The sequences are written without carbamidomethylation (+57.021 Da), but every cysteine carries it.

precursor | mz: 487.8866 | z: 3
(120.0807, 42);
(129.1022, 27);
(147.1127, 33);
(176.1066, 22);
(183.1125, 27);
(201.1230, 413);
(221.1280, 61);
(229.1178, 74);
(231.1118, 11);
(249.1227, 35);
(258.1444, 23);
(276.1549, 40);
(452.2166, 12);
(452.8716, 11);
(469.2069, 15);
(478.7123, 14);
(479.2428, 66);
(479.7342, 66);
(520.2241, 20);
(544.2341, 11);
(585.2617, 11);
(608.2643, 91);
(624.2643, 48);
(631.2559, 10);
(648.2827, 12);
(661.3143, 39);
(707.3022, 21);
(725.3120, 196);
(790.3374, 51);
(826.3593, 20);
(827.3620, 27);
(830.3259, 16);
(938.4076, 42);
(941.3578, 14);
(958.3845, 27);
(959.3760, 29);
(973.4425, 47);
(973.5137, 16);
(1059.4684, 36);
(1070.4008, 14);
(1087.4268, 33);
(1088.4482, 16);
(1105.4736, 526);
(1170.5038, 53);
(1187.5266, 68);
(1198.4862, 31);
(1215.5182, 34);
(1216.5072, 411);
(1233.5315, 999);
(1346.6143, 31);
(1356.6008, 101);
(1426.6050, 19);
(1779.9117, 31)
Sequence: DLQGRDEQS[Formyl]EEK (0.90)
Modified residues: formylation on S9 | Calculated monoisotopic mass: 1460.6379 Da | Bonds covered: 7 of 11 | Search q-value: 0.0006 | Taxon: Mus musculus | Measured neutral mass: 1460.638 Da | Order not shown by the fragments: G4-E7, S9-E10
Ions assigned: 129.1022 is y1-H2O, 147.1127 is y1, 201.1230 is a2, 229.1178 is b2, 258.1444 is y2-H2O, 276.1549 is y2, 520.2241 is y4, 544.2341 is y9-H2O++, 608.2643 is y10-H2O++, 631.2559 is y5-NH3, 648.2827 is y5, 1088.4482 is y9-NH3, 1105.4736 is y9, 1215.5182 is y10-H2O, 1216.5072 is y10-NH3, 1233.5315 is y10, 1346.6143 is y11

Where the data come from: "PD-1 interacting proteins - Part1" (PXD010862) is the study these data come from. The sample was obtained from Mus musculus. Short-term expanded CD4+ T cells were lysed in n-dodecyl-β-maltoside buffer. Affinity purification was on Strep-Tactin beads with D-biotin elution, then tryptic digestion. Analysis was on an Orbitrap Fusion Lumos using DDA HCD for the spectral library and SWATH-MS for quantification. Experimental condition: material: CD4+ effector T cells; extract: Strep-Tactin affinity purification of PD-1 complexes. The peptides result from digestion with trypsin. The instrument in this experiment was Orbitrap Fusion Lumos. Where isotope peaks gave a fragment's charge, it was converted to its singly charged m/z.